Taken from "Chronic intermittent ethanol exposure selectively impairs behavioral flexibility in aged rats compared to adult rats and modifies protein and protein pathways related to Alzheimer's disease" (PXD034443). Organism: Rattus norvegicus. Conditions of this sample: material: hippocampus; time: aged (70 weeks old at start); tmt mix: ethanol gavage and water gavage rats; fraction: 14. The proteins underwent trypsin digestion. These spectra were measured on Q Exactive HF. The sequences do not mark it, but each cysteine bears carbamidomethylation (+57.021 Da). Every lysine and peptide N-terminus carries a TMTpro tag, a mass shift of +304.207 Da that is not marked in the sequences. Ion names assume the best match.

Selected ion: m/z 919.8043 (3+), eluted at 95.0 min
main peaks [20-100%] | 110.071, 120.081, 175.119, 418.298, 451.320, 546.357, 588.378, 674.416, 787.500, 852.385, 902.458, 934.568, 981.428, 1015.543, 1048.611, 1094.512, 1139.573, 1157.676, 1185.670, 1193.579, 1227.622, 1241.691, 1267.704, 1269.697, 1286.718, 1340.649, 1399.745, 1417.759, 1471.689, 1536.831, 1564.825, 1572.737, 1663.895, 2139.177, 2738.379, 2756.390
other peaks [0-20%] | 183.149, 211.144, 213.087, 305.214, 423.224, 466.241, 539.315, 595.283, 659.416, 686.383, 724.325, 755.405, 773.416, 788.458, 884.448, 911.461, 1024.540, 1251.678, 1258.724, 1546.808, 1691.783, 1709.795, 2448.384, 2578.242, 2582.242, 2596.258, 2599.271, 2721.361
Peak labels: 175.119 (y1), 466.241 (y3), 595.283 (y4), 724.325 (y5), 852.385 (y6), 981.428 (y7), 1094.512 (y8), 1193.579 (y9), 1340.649 (y10), 1471.689 (y11), 1572.737 (y12), 1709.795 (y13), 418.298 (b1), 546.357 (b2), 674.416 (b3), 787.500 (b4), 934.568 (b5), 1048.611 (b6), 1185.670 (b7), 1286.718 (b8), 1417.759 (b9), 1564.825 (b10), 1663.895 (b11), 1691.783 (y13-H2O), 1269.697 (b8-NH3), 1399.745 (b9-H2O), 1546.808 (b10-H2O), 1157.676 (a7), 1258.724 (a8), 1536.831 (a10), 110.071 (imm H), 120.081 (imm F), 305.214 (intact tag)
Possible identities:
#1 LQQLFNHTMFVLEQEEYQR	confident
Chemical formula: C118[13C]7H190N30[15N]2O36S; Calculated monoisotopic mass: 2756.3917 Da; Precursor mass error: -0.2 ppm; Bonds covered: 17 of 18; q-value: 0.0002; Protein match: Myosin heavy chain 14 (Myh14, A0A8I6A9A3); Position in protein: 506-524; Order taken from the database: Y17-Q18